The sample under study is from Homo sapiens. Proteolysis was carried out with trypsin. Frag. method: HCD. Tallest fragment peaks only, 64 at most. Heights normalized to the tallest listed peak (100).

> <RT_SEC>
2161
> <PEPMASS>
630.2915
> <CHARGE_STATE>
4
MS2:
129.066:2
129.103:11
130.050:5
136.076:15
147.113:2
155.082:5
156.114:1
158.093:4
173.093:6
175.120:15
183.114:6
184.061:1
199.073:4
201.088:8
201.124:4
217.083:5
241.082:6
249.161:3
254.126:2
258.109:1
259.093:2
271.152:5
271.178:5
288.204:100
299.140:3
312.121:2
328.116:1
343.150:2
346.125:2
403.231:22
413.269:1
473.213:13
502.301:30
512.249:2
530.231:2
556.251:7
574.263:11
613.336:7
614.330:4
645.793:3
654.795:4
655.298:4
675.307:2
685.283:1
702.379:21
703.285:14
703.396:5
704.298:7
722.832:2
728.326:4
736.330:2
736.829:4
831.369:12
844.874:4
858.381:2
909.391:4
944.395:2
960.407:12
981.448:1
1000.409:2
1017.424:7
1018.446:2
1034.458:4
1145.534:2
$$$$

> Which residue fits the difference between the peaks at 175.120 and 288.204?
The step is 113.084; leucine or isoleucine (L/I) has residue mass 113.084 and matches it.

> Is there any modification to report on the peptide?
Negative.

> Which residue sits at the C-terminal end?
Residue: arginine (R).

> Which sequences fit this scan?
#1 NRSDTEQEGKYYSEEAEVDLR	0.99

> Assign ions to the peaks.
175.120 y1, 288.204 y2, 403.231 y3, 502.301 y4, 702.379 y6, 271.152 b2, 473.213 b4, 574.263 b5, 831.369 b7, 960.407 b8, 1017.424 b9, 1145.534 b10, 654.795 b11²⁺, 736.330 b12²⁺, 944.395 b16²⁺, 158.093 y1-NH3, 271.178 y2-NH3, 613.336 y5-H2O, 254.126 b2-NH3, 556.251 b5-H2O, 685.283 b6-H2O, 343.150 b6-H2O²⁺, 1000.409 b9-NH3, 645.793 b11-H2O²⁺, 173.093 int(EA-CO), 199.073 int(DT-H2O), 201.088 int(EA), 217.083 int(DT), 241.082 int(EE-H2O), 258.109 int(EQ), 259.093 int(EE), 328.116 int(DTE-H2O), 346.125 int(DTE), 512.249 int(GKYY), 136.076 imm Y, 655.298 b11²⁺ isotope

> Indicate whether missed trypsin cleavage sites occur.
Uncut after R2 and K10; total 2.

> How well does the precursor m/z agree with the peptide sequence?
Calculated m/z: 630.2887; error: +4.5 ppm.

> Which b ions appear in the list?
b2, b4, b5, b7, b8, b9, b10, b11, b12 and b16.

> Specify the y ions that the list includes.
y1, y2, y3, y4 and y6.